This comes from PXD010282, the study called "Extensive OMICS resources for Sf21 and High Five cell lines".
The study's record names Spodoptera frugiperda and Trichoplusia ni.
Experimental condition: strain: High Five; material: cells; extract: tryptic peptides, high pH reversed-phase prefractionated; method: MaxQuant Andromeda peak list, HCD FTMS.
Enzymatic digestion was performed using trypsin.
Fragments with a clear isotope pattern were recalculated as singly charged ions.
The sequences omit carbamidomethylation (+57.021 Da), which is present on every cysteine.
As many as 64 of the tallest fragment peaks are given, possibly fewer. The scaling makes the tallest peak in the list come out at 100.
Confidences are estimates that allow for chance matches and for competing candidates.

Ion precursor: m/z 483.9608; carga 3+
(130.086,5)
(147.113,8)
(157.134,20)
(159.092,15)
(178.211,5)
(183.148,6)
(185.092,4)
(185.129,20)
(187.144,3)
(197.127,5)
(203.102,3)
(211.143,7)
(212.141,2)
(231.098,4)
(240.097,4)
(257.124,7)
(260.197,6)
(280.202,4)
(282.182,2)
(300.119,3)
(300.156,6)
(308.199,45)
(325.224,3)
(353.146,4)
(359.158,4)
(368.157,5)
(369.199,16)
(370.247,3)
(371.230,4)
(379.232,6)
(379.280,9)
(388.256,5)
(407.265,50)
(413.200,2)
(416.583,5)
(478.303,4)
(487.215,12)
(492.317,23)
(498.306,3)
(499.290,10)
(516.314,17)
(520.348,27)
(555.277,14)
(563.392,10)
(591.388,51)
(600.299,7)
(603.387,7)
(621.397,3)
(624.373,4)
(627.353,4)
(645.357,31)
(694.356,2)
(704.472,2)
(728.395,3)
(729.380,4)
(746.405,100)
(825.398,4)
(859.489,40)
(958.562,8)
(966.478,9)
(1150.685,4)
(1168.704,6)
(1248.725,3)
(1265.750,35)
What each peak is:
  746.405 y_6
  591.388 b_6
  407.265 internal PPLV
  308.199 internal PPL
  859.489 y_7
  1265.750 y_11
  645.357 y_5
  520.348 internal PPLVI
  492.317 b_5
  157.134 a_2
  185.129 b_2
  516.314 y_4
  487.215 internal TEQQ
  563.392 a_6
  499.290 y_4-NH3
  958.562 y_8
  147.113 y_1
  257.124 internal QQ
  211.143 internal PL
  1168.704 y_10
  379.232 b_4
  260.197 y_2
  183.148 internal PL-CO
  388.256 y_3
  130.086 y_1-NH3
  1150.685 y_10-H2O
  371.230 y_3-NH3
  729.380 y_6-NH3
  231.098 internal TE
  624.373 y_11-H2O++
  627.353 y_5-H2O
  359.158 internal TEQ
  498.306 y_4-H2O
  728.395 y_6-H2O
  621.397 internal PPLVIT
  370.247 y_3-H2O
  1248.725 y_11-NH3
  203.102 internal TE-CO
  282.182 b_3
  704.472 b_7
Best match: LAPPLVITEQQIK - confident, 99%
Formula: C67H116N16O19
Monoisotopic mass: 1448.8603 Da
Error: +0.2 ppm
Explained intensity: 81%
Bond coverage: 11 of 12
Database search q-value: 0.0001
Source protein: Ornithine aminotransferase (LOC113501941, A0A7E5WEH0)
Residues: 381-393
Taxon: Trichoplusia ni
Precursor neutral mass: 1448.861 Da
Residues whose order the peaks leave open: L1-A2